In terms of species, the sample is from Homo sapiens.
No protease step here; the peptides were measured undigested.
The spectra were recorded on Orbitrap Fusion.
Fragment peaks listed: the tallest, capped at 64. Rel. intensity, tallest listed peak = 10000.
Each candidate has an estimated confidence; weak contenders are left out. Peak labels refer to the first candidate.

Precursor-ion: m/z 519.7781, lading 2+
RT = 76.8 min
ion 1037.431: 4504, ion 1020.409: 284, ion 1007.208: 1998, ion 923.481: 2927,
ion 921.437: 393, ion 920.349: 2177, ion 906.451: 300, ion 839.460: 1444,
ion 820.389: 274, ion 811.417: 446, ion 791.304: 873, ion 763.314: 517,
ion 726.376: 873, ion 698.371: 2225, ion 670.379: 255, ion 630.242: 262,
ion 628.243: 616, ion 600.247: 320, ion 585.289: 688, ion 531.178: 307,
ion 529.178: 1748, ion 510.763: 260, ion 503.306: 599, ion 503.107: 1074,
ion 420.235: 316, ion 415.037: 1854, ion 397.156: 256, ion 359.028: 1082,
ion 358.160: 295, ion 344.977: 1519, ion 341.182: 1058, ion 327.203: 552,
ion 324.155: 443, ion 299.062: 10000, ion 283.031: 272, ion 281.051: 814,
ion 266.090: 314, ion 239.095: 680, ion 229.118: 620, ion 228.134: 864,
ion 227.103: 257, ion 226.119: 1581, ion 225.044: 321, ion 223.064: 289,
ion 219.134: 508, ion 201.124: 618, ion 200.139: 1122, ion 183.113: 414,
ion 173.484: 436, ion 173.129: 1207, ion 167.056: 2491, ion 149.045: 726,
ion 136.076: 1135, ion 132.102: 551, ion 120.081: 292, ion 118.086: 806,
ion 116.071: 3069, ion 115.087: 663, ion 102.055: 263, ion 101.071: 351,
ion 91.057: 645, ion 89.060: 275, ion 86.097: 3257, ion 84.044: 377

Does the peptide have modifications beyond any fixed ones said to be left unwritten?
No reportable modification.

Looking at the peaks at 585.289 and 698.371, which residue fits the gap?
Here the gap is 113.082, a match for leucine or isoleucine (L/I) with its residue mass of 113.084.

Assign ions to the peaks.
L/I immonium	86.097
y1	116.071
b8	923.481
b6	698.371
y2-H2O	226.119
a2	200.139
y3	341.182
b2	228.134
b5	585.289
b3	327.203
y7	811.417
y3-NH3	324.155
E-H2O immonium	84.044
Q immonium	101.071
b8-NH3	906.451
int VEE	358.160
E immonium	102.055
y2-NH3	227.103
a6	670.379

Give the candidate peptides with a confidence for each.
{"NLVEELPQP": "very high, 99%"}

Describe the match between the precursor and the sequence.
The calculated m/z is 519.7769, so the error is +2.2 ppm.

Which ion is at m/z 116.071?
The ion at m/z 116.071 is y1, corresponding to the last residue (P), charge 1+.